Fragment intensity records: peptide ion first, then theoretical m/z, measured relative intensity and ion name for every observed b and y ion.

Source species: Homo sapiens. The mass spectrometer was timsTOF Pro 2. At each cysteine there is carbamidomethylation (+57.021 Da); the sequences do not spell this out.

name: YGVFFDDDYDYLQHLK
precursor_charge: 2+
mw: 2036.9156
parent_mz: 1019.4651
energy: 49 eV
peakList:
  320.16: 802  # b3
  397.26: 920  # y3
  467.23: 565  # b4
  638.40: 789  # y5
  729.32: 394  # b6
  801.46: 855  # y6
  844.35: 506  # b7
  916.49: 427  # y7
  1079.55: 999  # y8
  1309.61: 657  # y10
  1424.63: 302  # y11
  1571.70: 230  # y12

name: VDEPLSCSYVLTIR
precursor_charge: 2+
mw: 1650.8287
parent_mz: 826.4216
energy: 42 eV
peakList:
  344.15: 199  # b3
  389.25: 459  # y3
  441.20: 652  # b4
  502.33: 622  # y4
  554.28: 550  # b5
  601.40: 240  # y5
  641.31: 377  # b6
  764.47: 357  # y6
  851.50: 642  # y7
  1011.53: 515  # y8
  1098.56: 999  # y9
  1211.65: 530  # y10
  1308.70: 474  # y11
  1552.77: 469  # y13

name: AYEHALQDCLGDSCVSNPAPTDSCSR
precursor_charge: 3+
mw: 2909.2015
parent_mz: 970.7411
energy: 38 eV
peakList:
  411.67: 518  # y7 2+
  422.18: 524  # y3
  495.72: 774  # y9 2+
  624.24: 262  # y5
  725.29: 518  # y6
  730.81: 999  # b13 2+
  810.82: 943  # b14 2+
  822.34: 549  # y7
  903.87: 874  # b16 2+
  960.90: 475  # b17 2+
  990.43: 362  # y9
  991.90: 487  # y18 2+
  1009.42: 599  # b18 2+
  1044.94: 587  # b19 2+
  1191.51: 587  # y11
  1201.53: 643  # b10

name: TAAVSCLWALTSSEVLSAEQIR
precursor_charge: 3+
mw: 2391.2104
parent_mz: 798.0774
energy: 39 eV
peakList:
  244.13: 341  # b3
  343.20: 345  # b4
  416.26: 221  # y3
  458.27: 386  # y8 2+
  545.30: 376  # y4
  590.26: 335  # b6
  616.34: 686  # y5
  703.34: 559  # b7
  703.37: 999  # y6
  816.46: 929  # y7
  889.42: 316  # b8
  915.53: 231  # y8
  960.46: 370  # b9
  1044.57: 316  # y9
  1131.60: 212  # y10
  1174.59: 139  # b11
  1218.63: 152  # y11
  1503.80: 126  # y14

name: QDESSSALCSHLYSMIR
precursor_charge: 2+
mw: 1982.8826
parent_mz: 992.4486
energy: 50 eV
peakList:
  373.14: 676  # b3
  634.23: 617  # b6
  669.34: 999  # y5
  705.27: 685  # b7
  782.42: 558  # y6
  919.48: 676  # y7
  1006.51: 744  # y8
  1166.54: 676  # y9
  1279.63: 215  # y10

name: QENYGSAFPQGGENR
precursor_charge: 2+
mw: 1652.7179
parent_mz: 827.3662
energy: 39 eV
peakList:
  289.16: 194  # y2
  372.15: 235  # b3
  475.23: 197  # y4
  532.25: 251  # y5
  535.21: 404  # b4
  592.24: 188  # b5
  660.31: 202  # y6
  750.31: 257  # b7
  757.36: 999  # y7
  897.37: 96  # b8
  904.43: 298  # y8
  975.46: 33  # y9
  1062.50: 156  # y10
  1119.52: 246  # y11
  1282.58: 240  # y12
  1396.62: 27  # y13

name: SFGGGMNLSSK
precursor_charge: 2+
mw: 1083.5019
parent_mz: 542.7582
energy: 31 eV
peakList:
  235.11: 339  # b2
  292.13: 225  # b3
  321.18: 415  # y3
  406.17: 339  # b5
  434.26: 209  # y4
  548.30: 121  # y5
  679.34: 330  # y6
  736.37: 192  # y7
  793.39: 157  # y8
  850.41: 999  # y9

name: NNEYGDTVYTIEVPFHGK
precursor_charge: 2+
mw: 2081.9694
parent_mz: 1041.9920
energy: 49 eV
peakList:
  358.14: 871  # b3
  521.20: 999  # b4
  585.31: 938  # y5
  684.38: 904  # y6
  693.25: 770  # b6
  794.30: 385  # b7
  813.43: 439  # y7
  893.36: 716  # b8
  926.51: 304  # y8
  1027.56: 419  # y9
  1190.62: 891  # y10
  1270.56: 358  # b11
  1562.78: 655  # y14

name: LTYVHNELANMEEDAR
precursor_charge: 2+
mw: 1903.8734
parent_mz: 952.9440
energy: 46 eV
peakList:
  378.20: 966  # b3
  477.27: 917  # b4
  490.23: 729  # y4
  614.33: 688  # b5
  619.27: 704  # y5
  728.37: 254  # b6
  857.42: 999  # b7
  864.35: 761  # y7
  935.39: 991  # y8
  1041.54: 532  # b9
  1048.47: 606  # y9
  1291.56: 442  # y11
  1428.62: 352  # y12

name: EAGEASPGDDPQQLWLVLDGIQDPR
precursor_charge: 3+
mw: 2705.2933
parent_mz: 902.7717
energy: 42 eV
peakList:
  272.17: 654  # y2
  387.15: 448  # b4
  458.19: 323  # b5
  506.77: 480  # y9 2+
  515.26: 402  # y4
  545.22: 263  # b6
  563.32: 427  # y10 2+
  628.34: 331  # y5
  642.27: 480  # b7
  656.36: 526  # y11 2+
  685.36: 999  # y6
  699.29: 267  # b8
  800.39: 494  # y7
  814.32: 68  # b9
  889.48: 295  # y15 2+
  913.47: 590  # y8
  929.35: 195  # b10
  1012.54: 501  # y9
  1081.55: 320  # y19 2+
  1125.06: 380  # y20 2+
  1125.63: 107  # y10
  1154.46: 178  # b12
  1282.52: 274  # b13
  1311.71: 188  # y11
  1395.60: 68  # b14
  1424.79: 142  # y12
  1581.68: 210  # b15

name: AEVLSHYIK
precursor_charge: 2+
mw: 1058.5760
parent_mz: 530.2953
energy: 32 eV
peakList:
  300.16: 487  # b3
  423.26: 740  # y3
  560.32: 532  # y4
  637.33: 999  # b6
  647.35: 616  # y5
  760.44: 194  # y6
  800.39: 616  # b7
  859.50: 283  # y7
  988.55: 393  # y8

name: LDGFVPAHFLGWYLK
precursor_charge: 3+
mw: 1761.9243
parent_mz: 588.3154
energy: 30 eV
peakList:
  532.29: 367  # y8 2+
  609.34: 31  # y4
  616.33: 999  # y10 2+
  665.87: 195  # y11 2+
  666.36: 103  # y5
  767.91: 364  # y13 2+
  779.45: 202  # y6
  825.43: 193  # y14 2+
  926.51: 106  # y7
  984.49: 266  # b9
  1063.57: 136  # y8
  1134.61: 162  # y9
  1154.60: 139  # b11
  1231.66: 59  # y10